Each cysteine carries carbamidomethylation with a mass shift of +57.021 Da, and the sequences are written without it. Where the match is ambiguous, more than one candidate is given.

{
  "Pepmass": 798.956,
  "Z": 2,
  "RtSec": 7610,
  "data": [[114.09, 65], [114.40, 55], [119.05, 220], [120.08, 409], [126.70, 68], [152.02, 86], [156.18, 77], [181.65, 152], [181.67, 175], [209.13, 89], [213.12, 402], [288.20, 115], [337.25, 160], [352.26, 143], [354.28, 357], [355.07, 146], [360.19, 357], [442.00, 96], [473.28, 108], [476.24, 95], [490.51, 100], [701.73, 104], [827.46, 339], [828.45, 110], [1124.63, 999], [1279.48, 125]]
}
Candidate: [Acetyl]-VAFLPSIPVVEDLR (very likely, 90%)
Calculated monoisotopic mass: 1595.8923 Da | Backbone bonds with an ion: 5 of 13 | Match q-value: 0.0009 | Stretches of unproven order: V1-A2, P5-I7, P8-D12, L13-R14
Annotated peaks:
  1124.63 y10
  120.08 imm F
  213.12 b2
  360.19 b3
  827.46 y7
  288.20 y2
  473.28 b4
  114.09 a1

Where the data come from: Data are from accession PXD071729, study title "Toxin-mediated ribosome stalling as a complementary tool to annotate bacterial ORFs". Origin (species): Mycobacterium tuberculosis H37Rv. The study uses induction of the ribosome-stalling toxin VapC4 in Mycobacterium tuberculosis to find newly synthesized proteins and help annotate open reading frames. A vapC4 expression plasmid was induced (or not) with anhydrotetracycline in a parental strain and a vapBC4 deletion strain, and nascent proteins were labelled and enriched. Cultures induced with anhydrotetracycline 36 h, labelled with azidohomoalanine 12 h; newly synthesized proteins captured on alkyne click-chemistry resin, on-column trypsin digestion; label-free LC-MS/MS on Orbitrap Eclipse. enzyme=trypsin. Data were collected on Orbitrap Eclipse.